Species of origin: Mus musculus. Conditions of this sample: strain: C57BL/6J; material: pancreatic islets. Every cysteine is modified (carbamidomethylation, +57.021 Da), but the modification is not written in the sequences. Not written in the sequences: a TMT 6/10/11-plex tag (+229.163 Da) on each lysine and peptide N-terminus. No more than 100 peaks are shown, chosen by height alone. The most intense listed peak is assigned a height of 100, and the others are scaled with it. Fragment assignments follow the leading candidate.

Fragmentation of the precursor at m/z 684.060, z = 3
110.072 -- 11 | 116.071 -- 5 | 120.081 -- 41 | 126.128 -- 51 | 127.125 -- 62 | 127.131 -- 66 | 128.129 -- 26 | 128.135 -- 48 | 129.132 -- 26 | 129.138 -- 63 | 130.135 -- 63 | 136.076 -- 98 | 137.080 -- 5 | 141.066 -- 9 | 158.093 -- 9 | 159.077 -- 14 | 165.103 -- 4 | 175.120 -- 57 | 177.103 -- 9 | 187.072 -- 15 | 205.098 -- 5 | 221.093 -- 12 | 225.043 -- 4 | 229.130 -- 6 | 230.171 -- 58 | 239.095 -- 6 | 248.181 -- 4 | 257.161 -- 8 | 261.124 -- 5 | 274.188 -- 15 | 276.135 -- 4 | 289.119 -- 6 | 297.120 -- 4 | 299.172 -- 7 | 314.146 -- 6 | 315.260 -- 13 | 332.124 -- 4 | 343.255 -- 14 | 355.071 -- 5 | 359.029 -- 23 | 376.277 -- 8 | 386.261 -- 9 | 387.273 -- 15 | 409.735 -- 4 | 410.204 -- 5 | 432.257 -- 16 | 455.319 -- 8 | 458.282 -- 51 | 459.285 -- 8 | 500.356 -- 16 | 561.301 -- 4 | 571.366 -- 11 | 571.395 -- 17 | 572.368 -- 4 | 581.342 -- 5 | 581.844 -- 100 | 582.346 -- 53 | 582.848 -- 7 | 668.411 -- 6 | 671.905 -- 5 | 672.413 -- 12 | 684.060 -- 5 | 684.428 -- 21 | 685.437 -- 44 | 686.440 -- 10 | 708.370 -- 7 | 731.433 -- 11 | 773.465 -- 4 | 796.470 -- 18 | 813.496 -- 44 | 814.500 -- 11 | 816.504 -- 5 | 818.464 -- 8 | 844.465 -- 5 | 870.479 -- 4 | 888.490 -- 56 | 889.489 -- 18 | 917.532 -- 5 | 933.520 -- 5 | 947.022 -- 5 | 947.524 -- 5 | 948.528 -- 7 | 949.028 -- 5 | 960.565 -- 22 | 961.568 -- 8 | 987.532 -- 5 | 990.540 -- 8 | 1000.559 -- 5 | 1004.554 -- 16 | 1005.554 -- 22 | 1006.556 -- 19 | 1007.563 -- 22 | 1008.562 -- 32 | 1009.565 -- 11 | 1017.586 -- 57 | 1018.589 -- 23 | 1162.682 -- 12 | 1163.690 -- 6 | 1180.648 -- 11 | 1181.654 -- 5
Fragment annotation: 120.081 (imm(F)); 126.128 (reporter ion); 127.125 (reporter ion); 127.131 (reporter ion); 128.129 (reporter ion); 128.135 (reporter ion); 129.132 (reporter ion); 129.138 (reporter ion); 130.135 (reporter ion); 158.093 (y1-NH3); 175.120 (y1); 229.130 (y2-NH3); 230.171 (cleaved tag); 315.260 (a1); 343.255 (b1); 432.257 (y4); 458.282 (b2); 459.285 (b2 M+1); 561.301 (y5); 571.366 (b3); 572.368 (b3 M+1); 581.844 (y8²⁺); 582.346 (y8²⁺ M+1); 582.848 (y8²⁺ M+2); 671.905 (b8²⁺); 672.413 (b4); 684.060 (precursor³⁺); 708.370 (y6); 731.433 (internal PKFE); 773.465 (b5); 818.464 (internal PKFES); 844.465 (b11-H2O²⁺); 870.479 (b6-H2O); 888.490 (b6); 889.489 (b6 M+1); 917.532 (internal PKFESV); 1162.682 (y8); 1163.690 (y8 M+1)
Call: LN(+0.98)LTTDPKFESVAR (confident, 99%)
Modifications: deamidation on N2; Theoretical neutral mass: 2049.1512 Da; Share of listed intensity explained: 55%; From protein: Golgi apparatus protein 1 (Glg1, Q61543); Position in protein: 160-173; Species: Mus musculus; Measured neutral mass: 2049.158 Da; Order not fixed by the main ion series: P7-K8, S11-A13